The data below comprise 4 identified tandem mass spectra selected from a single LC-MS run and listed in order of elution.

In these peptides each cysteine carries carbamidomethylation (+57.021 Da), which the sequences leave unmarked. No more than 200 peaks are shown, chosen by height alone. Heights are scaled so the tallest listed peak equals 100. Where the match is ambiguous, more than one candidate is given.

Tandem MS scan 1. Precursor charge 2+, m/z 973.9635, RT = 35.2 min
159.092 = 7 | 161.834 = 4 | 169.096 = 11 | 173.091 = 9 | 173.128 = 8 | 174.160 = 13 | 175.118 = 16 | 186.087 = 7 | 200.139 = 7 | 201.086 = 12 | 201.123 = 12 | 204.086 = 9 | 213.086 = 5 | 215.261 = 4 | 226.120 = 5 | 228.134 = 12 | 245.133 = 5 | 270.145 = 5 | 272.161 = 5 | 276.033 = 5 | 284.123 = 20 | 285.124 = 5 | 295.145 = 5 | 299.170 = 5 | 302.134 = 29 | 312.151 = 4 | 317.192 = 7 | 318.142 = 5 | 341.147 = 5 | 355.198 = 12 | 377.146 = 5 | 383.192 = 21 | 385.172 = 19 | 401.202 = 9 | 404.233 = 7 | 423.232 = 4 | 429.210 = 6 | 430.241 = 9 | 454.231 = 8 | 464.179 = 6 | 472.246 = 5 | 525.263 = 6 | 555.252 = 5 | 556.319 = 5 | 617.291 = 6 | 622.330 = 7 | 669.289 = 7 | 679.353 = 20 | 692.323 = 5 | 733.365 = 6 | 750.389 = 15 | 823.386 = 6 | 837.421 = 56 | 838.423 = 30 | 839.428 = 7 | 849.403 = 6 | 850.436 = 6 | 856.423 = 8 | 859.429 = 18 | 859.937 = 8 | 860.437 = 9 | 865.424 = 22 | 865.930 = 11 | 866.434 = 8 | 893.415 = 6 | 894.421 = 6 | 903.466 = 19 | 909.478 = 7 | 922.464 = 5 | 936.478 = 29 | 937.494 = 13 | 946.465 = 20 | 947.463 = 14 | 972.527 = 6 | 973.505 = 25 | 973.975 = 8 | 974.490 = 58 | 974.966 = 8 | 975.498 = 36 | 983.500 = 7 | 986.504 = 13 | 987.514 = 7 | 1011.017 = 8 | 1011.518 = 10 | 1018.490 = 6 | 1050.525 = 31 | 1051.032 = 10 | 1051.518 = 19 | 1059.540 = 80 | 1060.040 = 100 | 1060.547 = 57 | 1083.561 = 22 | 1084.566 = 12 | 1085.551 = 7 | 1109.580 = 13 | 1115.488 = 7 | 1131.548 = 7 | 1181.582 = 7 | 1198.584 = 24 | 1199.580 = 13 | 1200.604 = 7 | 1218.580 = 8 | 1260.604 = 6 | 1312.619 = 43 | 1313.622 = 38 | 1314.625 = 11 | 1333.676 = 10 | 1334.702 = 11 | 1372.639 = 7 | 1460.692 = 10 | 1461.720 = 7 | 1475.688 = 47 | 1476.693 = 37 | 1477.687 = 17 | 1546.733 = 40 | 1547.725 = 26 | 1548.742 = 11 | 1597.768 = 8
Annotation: 173.091 a2, 173.128 internal TV-CO, 175.118 y1, 201.086 b2, 201.123 internal TV, 272.161 internal TVA, 284.123 b3-H2O, 285.124 b3-H2O+i, 302.134 b3, 317.192 y3, 377.146 internal NDF, 383.192 b4-H2O, 401.202 b4, 454.231 b5-H2O, 464.179 internal AYND, 472.246 b5, 617.291 b6-H2O, 622.330 y6, 679.353 y7, 733.365 y8-NH3, 750.389 y8, 837.421 y9, 838.423 y9+i, 839.428 y9+2i, 865.424 y17-NH3^2, 865.930 y17-NH3^2+i, 866.434 y17-NH3^2+2i, 936.478 y10, 1083.561 y11, 1084.566 y11+i, 1198.584 y12, 1199.580 y12+i, 1312.619 y13, 1313.622 y13+i, 1314.625 y13+2i, 1475.688 y14, 1476.693 y14+i, 1477.687 y14+2i, 1546.733 y15, 1547.725 y15+i, 1548.742 y15+2i
Sequence: AETVAYNDFVSAGSFAAAR
Confidence: firm
Precursor error: -2.3 ppm; From protein: Obg-like ATPase 1 (LOC104249722, A0A1U7YRC2); Position in protein: 374-392; Measured neutral mass: 1945.912 Da; Order not shown by the fragments: A1-E2, S14-A16

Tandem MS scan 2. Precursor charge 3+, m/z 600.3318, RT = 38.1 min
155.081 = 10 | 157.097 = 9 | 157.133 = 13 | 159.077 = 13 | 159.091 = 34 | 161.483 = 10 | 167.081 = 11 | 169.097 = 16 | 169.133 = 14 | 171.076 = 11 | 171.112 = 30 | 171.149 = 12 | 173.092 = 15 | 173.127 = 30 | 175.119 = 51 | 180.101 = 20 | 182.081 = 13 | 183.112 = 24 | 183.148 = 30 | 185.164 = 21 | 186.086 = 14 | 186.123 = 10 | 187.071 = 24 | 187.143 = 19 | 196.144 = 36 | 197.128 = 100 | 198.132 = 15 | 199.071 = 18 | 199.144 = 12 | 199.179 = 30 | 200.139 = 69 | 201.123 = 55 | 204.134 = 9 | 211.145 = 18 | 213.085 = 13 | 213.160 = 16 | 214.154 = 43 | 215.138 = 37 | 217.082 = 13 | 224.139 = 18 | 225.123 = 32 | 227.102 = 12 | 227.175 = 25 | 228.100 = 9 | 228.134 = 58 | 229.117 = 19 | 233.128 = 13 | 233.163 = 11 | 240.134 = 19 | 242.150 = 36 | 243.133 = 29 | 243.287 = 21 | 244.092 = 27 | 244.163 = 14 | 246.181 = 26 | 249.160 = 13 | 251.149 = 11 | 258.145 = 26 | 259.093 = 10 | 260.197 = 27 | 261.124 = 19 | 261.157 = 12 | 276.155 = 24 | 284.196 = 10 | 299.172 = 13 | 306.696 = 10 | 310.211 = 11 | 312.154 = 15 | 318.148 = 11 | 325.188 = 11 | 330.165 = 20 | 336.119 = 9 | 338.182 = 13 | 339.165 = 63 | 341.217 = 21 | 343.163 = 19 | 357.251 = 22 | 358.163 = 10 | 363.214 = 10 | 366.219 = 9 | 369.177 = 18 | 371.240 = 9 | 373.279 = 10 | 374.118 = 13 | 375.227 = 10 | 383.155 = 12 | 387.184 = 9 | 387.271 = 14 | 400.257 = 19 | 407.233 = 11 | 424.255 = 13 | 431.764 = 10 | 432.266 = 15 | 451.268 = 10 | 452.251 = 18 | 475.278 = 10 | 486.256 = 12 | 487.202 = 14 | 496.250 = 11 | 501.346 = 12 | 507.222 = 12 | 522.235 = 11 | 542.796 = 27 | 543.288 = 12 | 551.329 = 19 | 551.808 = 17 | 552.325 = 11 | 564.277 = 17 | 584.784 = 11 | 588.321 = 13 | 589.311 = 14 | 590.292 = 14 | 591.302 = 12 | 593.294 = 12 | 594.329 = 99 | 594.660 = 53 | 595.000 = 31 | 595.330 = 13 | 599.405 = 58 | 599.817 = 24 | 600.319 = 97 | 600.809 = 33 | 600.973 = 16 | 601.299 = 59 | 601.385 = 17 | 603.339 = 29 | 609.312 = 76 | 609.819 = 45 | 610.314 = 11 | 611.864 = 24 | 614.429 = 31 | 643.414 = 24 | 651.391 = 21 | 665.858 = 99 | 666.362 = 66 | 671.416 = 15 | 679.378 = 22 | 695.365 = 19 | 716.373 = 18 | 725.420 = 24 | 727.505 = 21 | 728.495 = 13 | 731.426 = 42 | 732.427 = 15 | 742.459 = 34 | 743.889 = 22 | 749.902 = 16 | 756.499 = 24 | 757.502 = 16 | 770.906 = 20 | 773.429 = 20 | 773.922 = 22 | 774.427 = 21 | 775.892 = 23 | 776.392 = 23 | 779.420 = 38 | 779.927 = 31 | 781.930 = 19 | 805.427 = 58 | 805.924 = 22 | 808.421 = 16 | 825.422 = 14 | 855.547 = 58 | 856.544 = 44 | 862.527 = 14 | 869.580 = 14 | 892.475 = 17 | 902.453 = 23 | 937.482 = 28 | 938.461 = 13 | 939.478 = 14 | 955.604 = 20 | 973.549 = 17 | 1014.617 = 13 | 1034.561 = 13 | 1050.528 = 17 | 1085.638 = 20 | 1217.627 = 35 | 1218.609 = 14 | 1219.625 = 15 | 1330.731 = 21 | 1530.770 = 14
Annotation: 214.154 a2, 224.139 b2-H2O, 225.123 b2-NH3, 242.150 b2, 258.145 y2-H2O, 276.155 y2, 338.182 b3-H2O, 339.165 b3-NH3, 341.217 internal INL, 358.163 internal LDE, 366.219 y6^2, 374.118 internal DEE, 375.227 y3, 451.268 b4-H2O, 452.251 b4-NH3, 487.202 internal LDEE, 542.796 y9-H2O^2, 543.288 y9-NH3^2, 551.808 y9^2, 594.329 p-H2O^3, 594.660 p-H2O^3+i, 595.000 p-H2O^3+2i, 595.330 p-H2O^3+3i, 603.339 y5, 609.312 y10^2, 609.819 y10^2+i, 665.858 y11^2, 666.362 y11^2+i, 679.378 b6-H2O, 731.426 y6, 732.427 y6+i, 770.906 y13-NH3^2, 779.420 y13^2, 779.927 y13^2+i, 808.421 b7-H2O, 938.461 b8-NH3, 973.549 y8, 1050.528 b9-H2O, 1217.627 y10, 1330.731 y11
Sequence: QINLLDEELKEVVEK
Confidence: firm
Precursor error: +0.7 ppm; Measured neutral mass: 1797.974 Da; Order not shown by the fragments: Q1-I2, N3-L4, E8-L9, E11-V12, E14-K15

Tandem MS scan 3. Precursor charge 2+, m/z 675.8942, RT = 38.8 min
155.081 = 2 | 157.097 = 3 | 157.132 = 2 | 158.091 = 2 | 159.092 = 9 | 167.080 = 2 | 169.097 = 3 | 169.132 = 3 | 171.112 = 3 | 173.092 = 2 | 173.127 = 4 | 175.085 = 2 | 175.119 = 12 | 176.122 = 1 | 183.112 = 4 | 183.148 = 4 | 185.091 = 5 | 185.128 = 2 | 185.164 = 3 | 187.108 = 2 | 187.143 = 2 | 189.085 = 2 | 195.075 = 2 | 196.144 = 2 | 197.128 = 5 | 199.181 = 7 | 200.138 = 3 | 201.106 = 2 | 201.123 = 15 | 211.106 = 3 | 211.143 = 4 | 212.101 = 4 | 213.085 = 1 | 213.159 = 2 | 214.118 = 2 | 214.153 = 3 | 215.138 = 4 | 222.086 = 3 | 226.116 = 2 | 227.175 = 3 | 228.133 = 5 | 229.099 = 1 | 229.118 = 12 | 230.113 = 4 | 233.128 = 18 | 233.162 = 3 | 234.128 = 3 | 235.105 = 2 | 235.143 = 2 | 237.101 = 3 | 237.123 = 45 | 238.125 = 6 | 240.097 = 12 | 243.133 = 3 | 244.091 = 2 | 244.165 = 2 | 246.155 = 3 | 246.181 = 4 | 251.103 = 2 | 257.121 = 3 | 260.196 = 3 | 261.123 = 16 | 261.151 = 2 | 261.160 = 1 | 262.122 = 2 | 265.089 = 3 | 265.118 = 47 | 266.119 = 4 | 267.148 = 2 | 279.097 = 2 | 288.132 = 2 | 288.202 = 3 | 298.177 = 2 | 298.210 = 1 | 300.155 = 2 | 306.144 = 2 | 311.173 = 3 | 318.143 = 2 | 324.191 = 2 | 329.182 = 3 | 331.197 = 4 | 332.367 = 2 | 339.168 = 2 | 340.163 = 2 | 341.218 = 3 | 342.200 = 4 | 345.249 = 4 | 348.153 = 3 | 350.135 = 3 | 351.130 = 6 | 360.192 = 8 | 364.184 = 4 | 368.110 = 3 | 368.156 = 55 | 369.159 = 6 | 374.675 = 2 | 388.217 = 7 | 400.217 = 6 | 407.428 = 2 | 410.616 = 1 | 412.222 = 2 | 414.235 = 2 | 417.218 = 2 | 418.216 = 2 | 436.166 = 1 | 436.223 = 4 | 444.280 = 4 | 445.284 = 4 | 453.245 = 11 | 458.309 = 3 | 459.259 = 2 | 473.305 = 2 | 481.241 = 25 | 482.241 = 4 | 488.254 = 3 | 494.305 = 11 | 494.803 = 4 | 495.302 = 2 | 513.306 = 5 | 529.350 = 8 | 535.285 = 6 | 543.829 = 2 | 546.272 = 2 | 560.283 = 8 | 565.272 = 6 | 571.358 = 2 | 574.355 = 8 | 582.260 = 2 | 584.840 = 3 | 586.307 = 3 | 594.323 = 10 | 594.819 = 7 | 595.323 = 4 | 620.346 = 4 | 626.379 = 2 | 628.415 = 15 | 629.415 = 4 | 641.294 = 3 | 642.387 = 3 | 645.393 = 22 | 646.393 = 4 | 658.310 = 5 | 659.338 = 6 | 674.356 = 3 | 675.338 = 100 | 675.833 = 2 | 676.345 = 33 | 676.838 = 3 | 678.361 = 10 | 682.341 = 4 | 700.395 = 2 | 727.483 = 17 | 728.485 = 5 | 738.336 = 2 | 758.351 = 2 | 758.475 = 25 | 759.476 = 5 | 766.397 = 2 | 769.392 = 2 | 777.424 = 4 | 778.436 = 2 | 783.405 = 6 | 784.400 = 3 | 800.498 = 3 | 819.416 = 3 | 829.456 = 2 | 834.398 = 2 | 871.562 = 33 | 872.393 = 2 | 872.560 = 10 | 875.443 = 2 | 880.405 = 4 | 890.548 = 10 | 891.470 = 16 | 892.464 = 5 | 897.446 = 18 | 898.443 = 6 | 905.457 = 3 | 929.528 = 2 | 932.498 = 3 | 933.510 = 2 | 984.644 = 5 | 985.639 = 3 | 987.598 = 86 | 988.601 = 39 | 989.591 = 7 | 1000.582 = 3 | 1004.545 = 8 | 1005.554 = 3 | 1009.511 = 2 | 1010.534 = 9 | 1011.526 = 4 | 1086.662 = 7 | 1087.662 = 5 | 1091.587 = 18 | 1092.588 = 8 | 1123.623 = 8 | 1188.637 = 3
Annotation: 158.091 y1-NH3, 175.119 y1, 176.122 y1+i, 228.133 internal VAG, 237.123 a2, 238.125 a2+i, 265.118 b2, 266.119 b2+i, 288.202 y2, 341.218 internal VAGI, 360.192 internal YVP, 364.184 b3, 458.309 y4, 459.259 internal VPYV, 494.305 y9^2, 494.803 y9^2+i, 495.302 y9^2+2i, 529.350 y5, 628.415 y6, 629.415 y6+i, 727.483 y7, 728.485 y7+i, 890.548 y8, 932.498 b9-H2O, 987.598 y9, 988.601 y9+i, 1086.662 y10, 1087.662 y10+i
Sequence: TYVPYVVAGIIR
Confidence: firm
Precursor error: +2.3 ppm; From protein: Acetylajmalan esterase-like (LOC107828499, A0A1S4DDL6); Position in protein: 194-205; Measured neutral mass: 1349.774 Da; Order not shown by the fragments: T1-Y2, G9-I10

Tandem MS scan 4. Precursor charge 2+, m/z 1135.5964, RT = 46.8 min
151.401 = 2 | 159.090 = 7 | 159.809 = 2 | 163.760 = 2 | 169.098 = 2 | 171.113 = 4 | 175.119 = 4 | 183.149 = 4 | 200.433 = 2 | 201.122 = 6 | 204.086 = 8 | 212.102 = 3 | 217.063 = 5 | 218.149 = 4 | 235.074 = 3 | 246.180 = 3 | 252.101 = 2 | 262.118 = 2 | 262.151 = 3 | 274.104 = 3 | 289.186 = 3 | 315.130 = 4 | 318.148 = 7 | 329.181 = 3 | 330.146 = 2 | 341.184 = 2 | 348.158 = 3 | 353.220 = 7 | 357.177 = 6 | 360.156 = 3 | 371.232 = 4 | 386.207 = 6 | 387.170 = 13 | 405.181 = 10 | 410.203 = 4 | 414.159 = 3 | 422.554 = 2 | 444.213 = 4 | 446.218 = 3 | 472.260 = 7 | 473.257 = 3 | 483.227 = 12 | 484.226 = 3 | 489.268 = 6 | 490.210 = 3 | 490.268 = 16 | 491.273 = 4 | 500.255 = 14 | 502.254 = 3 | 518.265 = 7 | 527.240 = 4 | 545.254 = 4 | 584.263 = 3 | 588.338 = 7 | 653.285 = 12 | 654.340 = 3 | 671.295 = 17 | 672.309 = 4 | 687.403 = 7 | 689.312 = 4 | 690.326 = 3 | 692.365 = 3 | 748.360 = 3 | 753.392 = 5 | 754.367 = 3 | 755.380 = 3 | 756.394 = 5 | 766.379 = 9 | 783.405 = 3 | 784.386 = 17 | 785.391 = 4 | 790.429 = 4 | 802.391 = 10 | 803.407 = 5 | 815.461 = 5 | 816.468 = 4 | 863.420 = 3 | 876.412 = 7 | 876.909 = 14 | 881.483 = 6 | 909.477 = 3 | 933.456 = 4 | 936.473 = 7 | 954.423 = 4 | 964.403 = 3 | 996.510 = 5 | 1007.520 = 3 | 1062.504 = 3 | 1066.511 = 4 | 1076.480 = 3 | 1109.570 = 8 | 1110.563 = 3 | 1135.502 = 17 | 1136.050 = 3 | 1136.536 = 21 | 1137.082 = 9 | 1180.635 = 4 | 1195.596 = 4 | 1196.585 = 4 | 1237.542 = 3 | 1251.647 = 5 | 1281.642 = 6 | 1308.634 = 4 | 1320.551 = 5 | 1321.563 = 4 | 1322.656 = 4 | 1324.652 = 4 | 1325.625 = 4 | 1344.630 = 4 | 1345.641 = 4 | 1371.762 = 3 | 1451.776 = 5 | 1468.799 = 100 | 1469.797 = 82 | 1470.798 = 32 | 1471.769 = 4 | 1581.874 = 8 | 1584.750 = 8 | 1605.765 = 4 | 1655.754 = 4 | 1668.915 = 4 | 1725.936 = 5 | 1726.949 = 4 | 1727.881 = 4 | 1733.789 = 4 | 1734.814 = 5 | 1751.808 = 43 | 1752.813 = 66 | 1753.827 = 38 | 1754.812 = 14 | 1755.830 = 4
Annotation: 171.113 b2, 201.122 y2-NH3, 218.149 y2, 274.104 internal ADS, 289.186 y3, 329.181 a4, 357.177 b4, 444.213 b5, 489.268 y5, 527.240 b6-H2O, 545.254 b6, 584.263 b7-H2O, 588.338 y6, 671.295 b8-H2O, 687.403 y7, 689.312 b8, 784.386 b9-H2O, 785.391 b9-H2O+i, 802.391 b9, 815.461 y8, 816.468 y8+i, 1324.652 b14-H2O, 1325.625 b14-NH3, 1371.762 y13, 1451.776 y14-NH3, 1468.799 y14, 1469.797 y14+i, 1470.798 y14+2i, 1581.874 y15, 1668.915 y16, 1725.936 y17, 1726.949 y17+i
Sequence: IGADSTGSIPSNELLQVVEAAAK
Confidence: firm
Precursor error: -0.8 ppm; Measured neutral mass: 2269.178 Da; Order not shown by the fragments: I1-G2, A3-D4, S11-L15, E19-A20, A22-K23
Likely also present: GLM(+15.99)SLPADGSESTAFIEDWVK (2+, m/z 1135.03): 246.180 y2, 318.148 b3, 405.181 b4, 518.265 b5, 1007.520 y8, 1195.596 y10, 1751.808 y16

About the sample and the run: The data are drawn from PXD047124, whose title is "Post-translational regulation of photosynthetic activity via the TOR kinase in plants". In terms of species, the sample is from Nicotiana benthamiana. Conditions of this sample: material: leaf; treatment: biotin labelling; time: 2 h; extract: streptavidin enrichment of biotinylated proteins. The peptides come from proteins digested with trypsin. The instrument in this experiment was Q Exactive; ions were fragmented by HCD.